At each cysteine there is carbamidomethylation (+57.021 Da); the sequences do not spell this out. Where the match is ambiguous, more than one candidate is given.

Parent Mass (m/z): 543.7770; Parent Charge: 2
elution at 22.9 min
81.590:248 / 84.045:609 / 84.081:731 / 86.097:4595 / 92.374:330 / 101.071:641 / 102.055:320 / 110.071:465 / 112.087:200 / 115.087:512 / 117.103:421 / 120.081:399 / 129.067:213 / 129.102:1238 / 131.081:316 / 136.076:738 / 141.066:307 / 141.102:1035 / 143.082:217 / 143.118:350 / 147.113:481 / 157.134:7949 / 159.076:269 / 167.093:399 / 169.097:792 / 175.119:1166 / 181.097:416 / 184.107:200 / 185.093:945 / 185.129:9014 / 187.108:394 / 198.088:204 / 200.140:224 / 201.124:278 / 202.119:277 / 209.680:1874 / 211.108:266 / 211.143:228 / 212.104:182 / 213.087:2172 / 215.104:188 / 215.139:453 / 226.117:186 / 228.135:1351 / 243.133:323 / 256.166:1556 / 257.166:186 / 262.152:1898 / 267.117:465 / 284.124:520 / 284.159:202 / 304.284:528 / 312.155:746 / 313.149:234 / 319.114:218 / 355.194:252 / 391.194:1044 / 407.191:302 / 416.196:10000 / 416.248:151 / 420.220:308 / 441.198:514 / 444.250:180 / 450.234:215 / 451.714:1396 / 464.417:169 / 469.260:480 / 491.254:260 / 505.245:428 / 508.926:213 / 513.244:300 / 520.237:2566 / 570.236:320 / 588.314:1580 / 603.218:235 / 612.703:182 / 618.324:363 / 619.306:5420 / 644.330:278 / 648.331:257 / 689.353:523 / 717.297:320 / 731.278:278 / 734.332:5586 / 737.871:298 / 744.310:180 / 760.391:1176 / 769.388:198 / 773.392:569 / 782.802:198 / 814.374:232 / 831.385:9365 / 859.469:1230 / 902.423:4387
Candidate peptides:
1) AIAPDVEESR	almost certain
Formula: C45H75N13O18; Matched intensity: 73%; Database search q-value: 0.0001; From protein: Rhoptry neck protein RON3 (TGGT1_223920, S7UWM8); Location: 1067-1076; Order not fixed by the main ion series: A1-I2
Matched peaks: 84.045 Imm-E-H2O; 86.097 Imm-L/I; 102.055 Imm-E; 112.087 Imm-R-NH3; 141.102 int. AP-CO; 157.134 a(2); 169.097 int. AP; 175.119 y(1); 185.093 int. PD-CO; 185.129 b(2); 187.108 int. DV-CO; 213.087 int. PD; 215.104 int. DV; 256.166 b(3); 262.152 y(2); 284.124 int. APD; 312.155 int. PDV; 391.194 y(3); 407.191 y(7)-H2O^2; 416.196 y(7)^2; 441.198 int. PDVE; 450.234 b(5)-H2O; 451.714 y(8)^2; 520.237 y(4); 619.306 y(5); 734.332 y(6); 831.385 y(7); 902.423 y(8)

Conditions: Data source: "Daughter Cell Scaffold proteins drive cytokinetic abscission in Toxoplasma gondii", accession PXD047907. The sample derives from Toxoplasma gondii GT1. Conditions of this sample: material: tachyzoites. Protease: trypsin. Instrument: Q Exactive.